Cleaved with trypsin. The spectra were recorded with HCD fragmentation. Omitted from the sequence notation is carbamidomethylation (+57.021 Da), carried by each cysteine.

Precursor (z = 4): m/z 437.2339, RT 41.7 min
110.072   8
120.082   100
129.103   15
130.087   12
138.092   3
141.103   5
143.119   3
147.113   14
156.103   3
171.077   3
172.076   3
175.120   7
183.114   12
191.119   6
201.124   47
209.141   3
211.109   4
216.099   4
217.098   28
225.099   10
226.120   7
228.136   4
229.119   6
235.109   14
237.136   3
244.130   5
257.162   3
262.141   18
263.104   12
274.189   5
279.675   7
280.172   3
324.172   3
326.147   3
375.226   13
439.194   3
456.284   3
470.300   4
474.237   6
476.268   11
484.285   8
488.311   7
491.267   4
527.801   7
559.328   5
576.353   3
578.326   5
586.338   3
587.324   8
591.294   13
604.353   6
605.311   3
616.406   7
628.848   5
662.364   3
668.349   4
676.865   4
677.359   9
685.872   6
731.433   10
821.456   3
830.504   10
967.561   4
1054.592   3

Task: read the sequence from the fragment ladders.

From precursor m/z 437.2339 and charge 4+, the neutral mass comes to 1744.906 Da.

Take water plus a proton (19.018) as the start and read the y series from the C-terminus:
y1 147.113: +128.095 = K
y2 262.141: +115.028 = D
y3 375.226: +113.085 = L/I
y4 488.311: +113.085 = L/I
y5 616.406: +128.095 = K
y6 731.433: +115.027 = D
y7 830.504: +99.071 = V
y8 967.561: +137.057 = H
y9 1054.592: +87.031 = S
Going from the last y ion to the whole peptide (MH+): 691.32 = an unassigned stretch

Combined: [gap 691.32]SHVDKLLDK. These steps give only the mass of each gap. I and L are not distinguished.

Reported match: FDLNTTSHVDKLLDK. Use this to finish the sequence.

The gap of 691.32 is FDLNTT, calculated 691.318.
Total: 1744.900 Da calculated, 1744.906 Da from the precursor.

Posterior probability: 0.99
Annotation: y1 147.113 | y2 262.141 | y3 375.226 | y4 488.311 | y5 616.406 | y6 731.433 | y7 830.504 | y8 967.561 | y8^2 484.285 | y9 1054.592 | y9^2 527.801 | y10^2 578.326 | y11^2 628.848 | y12^2 685.872 | b2 263.104 | y1-H2O 129.103 | y1-NH3 130.087 | y2-H2O 244.130 | y4-H2O 470.300 | y12-H2O^2 676.865 | y12-NH3^2 677.359 | a2 235.109 | int(DL-CO) 201.124 | int(HV-CO) 209.141 | int(NT) 216.099 | int(SH) 225.099 | int(LN) 228.136 | int(DL) 229.119 | int(HV) 237.136 | int(TSH) 326.147 | int(SHVD) 439.194 | int(VDKL) 456.284 | imm. H 110.072 | imm. F 120.082